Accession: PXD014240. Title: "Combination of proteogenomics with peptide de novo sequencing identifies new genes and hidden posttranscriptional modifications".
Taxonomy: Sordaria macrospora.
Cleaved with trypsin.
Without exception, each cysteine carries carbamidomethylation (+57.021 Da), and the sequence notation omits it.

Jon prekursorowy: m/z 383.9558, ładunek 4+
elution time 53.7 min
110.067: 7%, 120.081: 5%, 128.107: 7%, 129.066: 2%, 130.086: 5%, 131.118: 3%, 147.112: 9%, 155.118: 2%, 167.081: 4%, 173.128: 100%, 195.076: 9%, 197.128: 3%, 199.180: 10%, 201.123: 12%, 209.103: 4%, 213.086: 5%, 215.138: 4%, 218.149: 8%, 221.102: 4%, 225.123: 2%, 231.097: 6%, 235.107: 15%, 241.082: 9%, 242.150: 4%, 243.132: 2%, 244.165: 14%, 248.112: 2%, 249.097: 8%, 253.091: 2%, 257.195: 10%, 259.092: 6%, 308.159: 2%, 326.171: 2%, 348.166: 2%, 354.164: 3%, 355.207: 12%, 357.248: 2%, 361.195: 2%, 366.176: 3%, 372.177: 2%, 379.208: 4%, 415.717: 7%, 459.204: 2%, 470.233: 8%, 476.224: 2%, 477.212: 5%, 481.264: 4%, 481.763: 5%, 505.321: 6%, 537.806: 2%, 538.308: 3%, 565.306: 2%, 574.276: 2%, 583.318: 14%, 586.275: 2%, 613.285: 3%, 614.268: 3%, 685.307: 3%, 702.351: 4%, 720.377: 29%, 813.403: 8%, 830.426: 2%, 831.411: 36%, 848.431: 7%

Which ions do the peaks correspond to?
[(130.086, "y1-NH3"), (147.112, "y1"), (173.128, "a2"), (201.123, "b2"), (209.103, "HA internal"), (215.138, "IE-CO internal"), (218.149, "y2"), (225.123, "IE-H2O internal"), (231.097, "EE-CO internal"), (241.082, "EE-H2O internal"), (242.150, "IQ internal"), (243.132, "IE internal"), (253.091, "DH internal"), (259.092, "EE internal"), (354.164, "IEE-H2O internal"), (355.207, "y3"), (366.176, "HLD internal"), (372.177, "IEE internal"), (379.208, "IQH internal"), (415.717, "y7-H2O²⁺"), (459.204, "b4"), (470.233, "y4"), (481.264, "y8²⁺"), (537.806, "y9²⁺"), (565.306, "y5-H2O"), (583.318, "y5"), (720.377, "y6"), (830.426, "y7-H2O"), (831.411, "y7-NH3"), (848.431, "y7")]

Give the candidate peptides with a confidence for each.
SIEELIQHLDHAK (confidence 0.99)

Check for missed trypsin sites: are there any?
No, none.

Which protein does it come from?
Structural maintenance of chromosomes protein (SMACR_01999, A0A8S8ZS30), residues 998 to 1010.

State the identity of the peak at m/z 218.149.
That's y2 at m/z 218.149, in other words the last 2 residues (AK), charge 1+.

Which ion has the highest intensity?
The peak at m/z 173.128 comes from a2, that is, the first 2 residues (SI), charge 1+, minus CO.